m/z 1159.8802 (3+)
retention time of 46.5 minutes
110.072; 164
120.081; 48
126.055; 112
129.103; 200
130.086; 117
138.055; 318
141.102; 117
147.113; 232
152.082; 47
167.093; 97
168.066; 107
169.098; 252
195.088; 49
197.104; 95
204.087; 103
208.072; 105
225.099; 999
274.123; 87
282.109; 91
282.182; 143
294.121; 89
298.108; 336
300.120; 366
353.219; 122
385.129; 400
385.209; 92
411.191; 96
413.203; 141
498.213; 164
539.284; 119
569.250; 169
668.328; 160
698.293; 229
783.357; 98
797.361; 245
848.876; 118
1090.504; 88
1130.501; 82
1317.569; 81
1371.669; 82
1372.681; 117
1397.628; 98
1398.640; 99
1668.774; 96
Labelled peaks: 147.113 -> y1, 298.108 -> y2, 411.191 -> y3, 668.328 -> y5, 783.357 -> y6, 1130.501 -> y9, 1668.774 -> y15, 225.099 -> b2, 385.129 -> b3, 498.213 -> b4, 569.250 -> b5, 698.293 -> b6, 797.361 -> b7, 1397.628 -> b12, 848.876 -> b15^2, 129.103 -> y1-H2O, 130.086 -> y1-NH3, 197.104 -> a2, 141.102 -> internal PA-CO, 169.098 -> internal PA, 274.123 -> internal C(cam)I, 282.109 -> internal PSD-H2O, 282.182 -> internal LPA, 300.120 -> internal PSD, 353.219 -> internal PALA, 413.203 -> internal DLPS, 539.284 -> internal PALAAD, 110.072 -> imm. H, 120.081 -> imm. F, 1398.640 -> b12 isotope
Hits:
* SHC(cam)IAEVKEDDLPSDLPALAADFAEDKEIC(triox)K	probable
PTMs: carbamidomethylation on C3 and trioxidation on C30
Chemical formula: C147H233N37O56S2
Mass error: +6.4 ppm
Intensity explained: 79%
Cleavages seen: 15 of 30
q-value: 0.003
Source protein: Albumin (ALB, P35747)
Order not fixed by the main ion series: S1-H2, K8-L12, P13-D15, P17-D22, F23-E25, K27-E28

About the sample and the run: Sample species: Equus caballus. Recorded for this sample: material: synovial fluid; extract: native (no depletion). Enzyme used for proteolysis: trypsin. MS/MS acquired on Q Exactive.